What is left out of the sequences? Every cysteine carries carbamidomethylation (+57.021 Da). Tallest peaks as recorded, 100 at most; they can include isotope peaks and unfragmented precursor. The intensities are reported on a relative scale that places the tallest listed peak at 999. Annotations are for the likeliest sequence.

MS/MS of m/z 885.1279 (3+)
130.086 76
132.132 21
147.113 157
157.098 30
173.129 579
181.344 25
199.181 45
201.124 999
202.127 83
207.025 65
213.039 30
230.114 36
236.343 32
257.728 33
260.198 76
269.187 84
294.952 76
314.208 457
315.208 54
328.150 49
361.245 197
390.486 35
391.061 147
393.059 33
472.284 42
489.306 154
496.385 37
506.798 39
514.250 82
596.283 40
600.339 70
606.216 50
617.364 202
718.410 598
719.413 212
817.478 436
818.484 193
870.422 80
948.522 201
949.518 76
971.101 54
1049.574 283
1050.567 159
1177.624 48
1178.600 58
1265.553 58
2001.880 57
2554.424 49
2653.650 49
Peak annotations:
147.113,y1
260.198,y2
361.245,y3
489.306,y4
617.364,y5
718.410,y6
817.478,y7
948.522,y8
1049.574,y9
1177.624,y10
201.124,b2
314.208,b3
130.086,y1-NH3
472.284,y4-NH3
600.339,y5-NH3
173.129,a2
230.114,int TQ
328.150,int PET
514.250,int PETSV
202.127,b2 13C
719.413,y6 13C
818.484,y7 13C
949.518,y8 13C
Leading candidate: TVIPETSVSSTVSSTQTMVTQQTIK
Assignment confidence: 99%
Modifications: none | Calculated monoisotopic mass: 2652.3528 Da | Bond coverage: 12 of 24 | Neutral mass: 2652.362 Da

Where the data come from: Source species: Homo sapiens. Proteins were cut into peptides with trypsin. The data were collected using HCD fragmentation.